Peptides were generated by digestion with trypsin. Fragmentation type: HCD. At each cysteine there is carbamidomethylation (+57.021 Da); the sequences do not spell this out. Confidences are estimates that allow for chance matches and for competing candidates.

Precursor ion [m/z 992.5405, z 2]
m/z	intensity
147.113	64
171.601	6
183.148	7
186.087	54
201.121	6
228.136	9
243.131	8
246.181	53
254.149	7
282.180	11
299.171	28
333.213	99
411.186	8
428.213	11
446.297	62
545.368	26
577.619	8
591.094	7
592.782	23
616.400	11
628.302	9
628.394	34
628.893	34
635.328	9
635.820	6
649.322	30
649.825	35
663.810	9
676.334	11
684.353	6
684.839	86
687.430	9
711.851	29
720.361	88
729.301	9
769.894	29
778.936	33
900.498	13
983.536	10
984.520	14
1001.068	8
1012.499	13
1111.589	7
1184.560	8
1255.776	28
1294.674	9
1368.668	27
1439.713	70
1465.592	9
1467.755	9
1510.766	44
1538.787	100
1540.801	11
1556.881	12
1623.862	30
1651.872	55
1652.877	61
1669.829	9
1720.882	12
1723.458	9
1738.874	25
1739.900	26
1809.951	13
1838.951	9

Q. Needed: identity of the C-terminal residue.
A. K = lysine.

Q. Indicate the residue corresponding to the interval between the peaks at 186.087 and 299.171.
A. The step is 113.084; leucine or isoleucine (L/I) has residue mass 113.084 and matches it.

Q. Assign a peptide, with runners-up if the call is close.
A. ANLEGEDIREGLAAVISVK (0.99)

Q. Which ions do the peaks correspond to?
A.
147.113: y1
246.181: y2
333.213: y3
446.297: y4
545.368: y5
616.400: y6
687.430: y7
1255.776: y12
628.394: y12++
1556.881: y15
778.936: y15++
186.087: b2
299.171: b3
428.213: b4
729.301: b7
1184.560: b11
592.782: b11++
649.322: b12++
1368.668: b13
684.839: b13++
1439.713: b14
720.361: b14++
1538.787: b15
769.894: b15++
1651.872: b16
1738.874: b17
411.186: b4-NH3
676.334: b13-NH3++
711.851: b14-NH3++
1720.882: b17-H2O
1623.862: a16
983.536: precursor-H2O++
201.121: int. IS
228.136: int. NL
628.893: y12++ isotope
649.825: b12++ isotope
1652.877: b16 isotope

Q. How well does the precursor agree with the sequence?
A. Computed m/z 992.5391, giving +1.4 ppm error.